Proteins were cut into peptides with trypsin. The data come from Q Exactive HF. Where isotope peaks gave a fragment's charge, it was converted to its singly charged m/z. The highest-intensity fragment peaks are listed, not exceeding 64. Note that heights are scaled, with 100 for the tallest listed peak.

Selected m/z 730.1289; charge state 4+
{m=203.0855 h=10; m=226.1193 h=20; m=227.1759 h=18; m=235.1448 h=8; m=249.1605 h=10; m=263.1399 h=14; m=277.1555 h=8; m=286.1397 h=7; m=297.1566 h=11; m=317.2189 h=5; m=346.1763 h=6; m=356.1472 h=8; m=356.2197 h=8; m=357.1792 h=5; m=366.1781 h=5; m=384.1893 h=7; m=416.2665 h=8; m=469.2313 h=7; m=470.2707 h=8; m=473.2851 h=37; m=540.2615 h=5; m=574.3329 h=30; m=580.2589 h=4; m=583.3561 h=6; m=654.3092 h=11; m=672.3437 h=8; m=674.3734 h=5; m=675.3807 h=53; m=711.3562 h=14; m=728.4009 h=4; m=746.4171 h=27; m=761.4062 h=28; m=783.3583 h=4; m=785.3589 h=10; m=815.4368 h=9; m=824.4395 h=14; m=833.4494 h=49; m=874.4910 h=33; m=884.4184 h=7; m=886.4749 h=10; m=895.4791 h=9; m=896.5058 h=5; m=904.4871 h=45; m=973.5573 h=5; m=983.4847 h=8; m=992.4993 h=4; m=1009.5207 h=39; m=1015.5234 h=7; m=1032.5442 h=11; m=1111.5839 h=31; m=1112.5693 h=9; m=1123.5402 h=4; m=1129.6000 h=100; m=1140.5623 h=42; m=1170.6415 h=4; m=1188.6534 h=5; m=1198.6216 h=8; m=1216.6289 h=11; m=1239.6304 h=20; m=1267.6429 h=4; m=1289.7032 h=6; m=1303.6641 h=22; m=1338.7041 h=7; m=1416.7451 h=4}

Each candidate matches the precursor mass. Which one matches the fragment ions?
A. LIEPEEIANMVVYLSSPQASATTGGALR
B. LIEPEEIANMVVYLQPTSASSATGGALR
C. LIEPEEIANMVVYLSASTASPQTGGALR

A (LIEPEEIANMVVYLSSPQASATTGGALR).

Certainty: almost certain, 99%
Interpreted peaks: 226.1193 -> internal-PQ | 227.1759 -> b2+ | 235.1448 -> internal-VY-CO | 249.1605 -> internal-YL-CO | 263.1399 -> internal-VY | 277.1555 -> internal-YL | 297.1566 -> internal-PQA | 356.1472 -> internal-EPE | 356.2197 -> b3+ | 384.1893 -> internal-SPQA | 416.2665 -> y4+ | 469.2313 -> internal-IEPE | 473.2851 -> y5+ | 574.3329 -> y6+ | 654.3092 -> internal-PEEIAN | 675.3807 -> y7+ | 711.3562 -> b6+ | 728.4009 -> y8-H2O+ | 746.4171 -> y8+ | 815.4368 -> y9-H2O+ | 824.4395 -> b7+ | 833.4494 -> y9+ | 886.4749 -> y10-H2O+ | 895.4791 -> b8+ | 904.4871 -> y10+ | 992.4993 -> b9-NH3+ | 1009.5207 -> b9+ | 1015.5234 -> y11-NH3+ | 1032.5442 -> y11+ | 1111.5839 -> y12-H2O+ | 1112.5693 -> y12-NH3+ | 1123.5402 -> b10-NH3+ | 1129.6000 -> y12+ | 1140.5623 -> b10+ | 1198.6216 -> y13-H2O+ | 1216.6289 -> y13+ | 1239.6304 -> b11+ | 1303.6641 -> y14+ | 1338.7041 -> b12+ | 1416.7451 -> y15+